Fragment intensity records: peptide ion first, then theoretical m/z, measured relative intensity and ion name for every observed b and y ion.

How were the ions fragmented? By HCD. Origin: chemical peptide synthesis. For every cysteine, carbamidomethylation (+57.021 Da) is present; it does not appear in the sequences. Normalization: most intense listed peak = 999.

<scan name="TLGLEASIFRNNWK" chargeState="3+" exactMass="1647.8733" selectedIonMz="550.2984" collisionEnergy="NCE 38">
<masses>215.139 1064.564 864.448 1135.601 147.113 717.878 272.160 568.304 632.825 1264.643 977.532 333.192 717.379 532.785 561.278 689.367 447.235 489.269 432.727 385.245 672.356</masses>
<heights>999 753 713 708 542 512 427 387 376 350 348 287 250 221 151 147 84 60 47 25 20</heights>
<annotation>"b2" "y8" "y6" "y9" "y1" "y12++" "b3" "y9++" "y10++" "y10" "y7" "y2" "y5" "y8++" "y4" "y11++" "y3" "y7++" "y6++" "b4" "b7"</annotation>
</scan>

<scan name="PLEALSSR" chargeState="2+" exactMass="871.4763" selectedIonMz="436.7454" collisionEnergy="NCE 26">
<masses>662.347 775.431 533.304 211.144 462.267 340.187 349.183 411.224 175.119 262.151 524.308 388.219 231.637</masses>
<heights>999 405 318 299 122 121 97 67 18 15 11 9 2</heights>
<annotation>"y6" "y7" "y5" "b2" "y4" "b3" "y3" "b4" "y1" "y2" "b5" "y7++" "y4++"</annotation>
</scan>

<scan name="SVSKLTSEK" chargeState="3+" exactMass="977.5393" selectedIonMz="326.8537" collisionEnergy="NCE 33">
<masses>577.319 464.235 363.187 147.113 276.155 187.108 353.211 705.414 396.727 792.446</masses>
<heights>999 775 659 587 258 180 106 95 95 94</heights>
<annotation>"y5" "y4" "y3" "y1" "y2" "b2" "y6++" "y6" "y7++" "y7"</annotation>
</scan>

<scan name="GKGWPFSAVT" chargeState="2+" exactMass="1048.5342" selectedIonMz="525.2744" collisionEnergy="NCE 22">
<masses>831.415 930.483 465.745 120.066 429.224 621.324 416.211 219.134 673.346 760.378 186.124 526.277 524.271 377.203 864.425 290.171 807.404 380.692</masses>
<heights>999 892 638 533 454 444 339 207 76 66 51 33 29 22 18 17 9 7</heights>
<annotation>"b8" "b9" "b9++" "y1" "b4" "y6" "b8++" "y2" "b6" "b7" "b2" "b5" "y5" "y4" "y8" "y3" "y7" "b7++"</annotation>
</scan>

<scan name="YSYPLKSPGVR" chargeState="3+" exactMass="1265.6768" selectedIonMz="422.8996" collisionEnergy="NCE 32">
<masses>515.294 428.262 643.389 427.266 175.119 756.473 853.525 251.103 331.209 214.634 508.798 322.198 378.740 274.187 258.150</masses>
<heights>999 936 914 723 537 419 388 265 195 174 137 113 92 47 41</heights>
<annotation>"y5" "y4" "y6" "y8++" "y1" "y7" "y8" "b2" "y3" "y4++" "y9++" "y6++" "y7++" "y2" "y5++"</annotation>
</scan>

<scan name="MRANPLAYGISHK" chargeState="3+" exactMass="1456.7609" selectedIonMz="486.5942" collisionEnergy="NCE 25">
<masses>473.229 775.410 285.644 704.373 541.309 754.403 377.705 352.690 342.187 683.366 388.208 371.204 284.172 484.288 459.237 147.113 570.282 237.118 493.277 271.158 487.747 656.335 888.494 974.488 917.466</masses>
<heights>999 902 528 520 416 347 275 266 255 157 112 96 55 54 44 37 37 32 32 26 25 25 25 22 21</heights>
<annotation>"b4" "y7" "b5++" "y6" "y5" "b7" "b7++" "y6++" "b6++" "b6" "y7++" "y3" "y2" "y4" "b8++" "y1" "b5" "b4++" "y9++" "y5++" "b9++" "b12++" "y8" "b9" "b8"</annotation>
</scan>

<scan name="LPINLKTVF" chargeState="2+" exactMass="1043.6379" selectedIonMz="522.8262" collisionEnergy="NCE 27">
<masses>466.284 166.086 211.144 721.424 834.508 440.287 931.561 494.297 879.566 438.271 679.450 265.155 551.355 607.381 780.498 324.228 417.758 390.753 366.202</masses>
<heights>999 187 178 145 120 96 63 52 51 49 48 41 40 37 36 33 19 16 6</heights>
<annotation>"y8++" "y1" "b2" "y6" "y7" "b8++" "y8" "y4" "b8" "b4" "b6" "y2" "b5" "y5" "b7" "b3" "y7++" "b7++" "y3"</annotation>
</scan>